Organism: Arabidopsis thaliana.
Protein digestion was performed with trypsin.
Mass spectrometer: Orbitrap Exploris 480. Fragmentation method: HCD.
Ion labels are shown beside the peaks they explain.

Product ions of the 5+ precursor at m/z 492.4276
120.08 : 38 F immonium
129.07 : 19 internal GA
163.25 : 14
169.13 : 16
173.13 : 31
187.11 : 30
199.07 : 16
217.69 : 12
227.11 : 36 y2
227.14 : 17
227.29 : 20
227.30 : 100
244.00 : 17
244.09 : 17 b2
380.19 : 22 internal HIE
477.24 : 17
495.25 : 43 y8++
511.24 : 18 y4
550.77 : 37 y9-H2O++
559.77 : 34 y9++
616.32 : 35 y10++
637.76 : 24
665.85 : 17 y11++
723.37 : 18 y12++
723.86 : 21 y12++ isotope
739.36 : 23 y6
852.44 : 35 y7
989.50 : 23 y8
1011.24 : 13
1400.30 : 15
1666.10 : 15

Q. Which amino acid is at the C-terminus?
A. Alanine, A.

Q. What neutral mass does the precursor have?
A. M = (m/z − 1.00728) × 5 = 2457.102 Da.

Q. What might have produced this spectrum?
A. NEDM(ox)HIEGADVIEHIIDHFHA (99%)

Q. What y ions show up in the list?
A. y2, y4, y6, y7, y8, y9, y10, y11 and y12.

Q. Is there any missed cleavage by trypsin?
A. No site was missed.

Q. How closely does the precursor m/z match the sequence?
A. The error is -0.1 ppm relative to the theoretical m/z of 492.4277.